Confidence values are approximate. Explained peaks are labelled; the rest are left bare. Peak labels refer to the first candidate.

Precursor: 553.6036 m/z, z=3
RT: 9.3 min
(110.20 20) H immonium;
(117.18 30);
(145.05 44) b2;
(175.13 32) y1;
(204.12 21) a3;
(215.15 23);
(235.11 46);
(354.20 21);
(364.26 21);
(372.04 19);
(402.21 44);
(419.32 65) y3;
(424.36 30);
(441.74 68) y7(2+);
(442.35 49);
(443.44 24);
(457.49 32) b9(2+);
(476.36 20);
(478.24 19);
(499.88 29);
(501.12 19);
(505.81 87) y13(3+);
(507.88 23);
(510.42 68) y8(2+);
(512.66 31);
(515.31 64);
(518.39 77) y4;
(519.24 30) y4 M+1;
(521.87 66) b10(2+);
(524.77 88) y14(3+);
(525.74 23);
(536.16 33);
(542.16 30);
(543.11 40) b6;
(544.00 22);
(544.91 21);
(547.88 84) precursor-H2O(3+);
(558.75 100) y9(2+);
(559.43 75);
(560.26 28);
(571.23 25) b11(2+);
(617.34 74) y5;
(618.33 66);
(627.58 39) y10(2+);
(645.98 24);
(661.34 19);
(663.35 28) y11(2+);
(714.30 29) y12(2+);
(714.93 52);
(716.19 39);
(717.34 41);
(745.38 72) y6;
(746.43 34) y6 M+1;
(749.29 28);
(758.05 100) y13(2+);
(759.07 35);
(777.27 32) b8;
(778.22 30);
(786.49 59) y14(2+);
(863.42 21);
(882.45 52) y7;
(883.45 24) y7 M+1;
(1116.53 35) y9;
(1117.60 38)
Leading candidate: SGSCAHPHHQVVPFR, 0.99
Modifications: none
Monoisotopic mass: 1657.7896 Da
Precursor error: -0.4 ppm
Protein match: Amyloid beta precursor like protein 1 (APLP1, P51693)
Position in protein: 125-139
Order not shown by the fragments: P13-F14

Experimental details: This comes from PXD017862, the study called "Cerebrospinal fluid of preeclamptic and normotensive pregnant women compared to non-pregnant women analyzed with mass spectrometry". Species of origin: Homo sapiens. CSF (1 mL) taken before anesthetic administration, centrifuged within one hour, stored at -80 °C; label-free LC-MS/MS on an Orbitrap Fusion Lumos. Recorded for this sample: material: cerebrospinal fluid; clinical group: non-pregnant. The enzyme used for digestion was trypsin. Instrument: Orbitrap Fusion Lumos; fragmentation: HCD. Fragment m/z values are accurate only to about 0.5.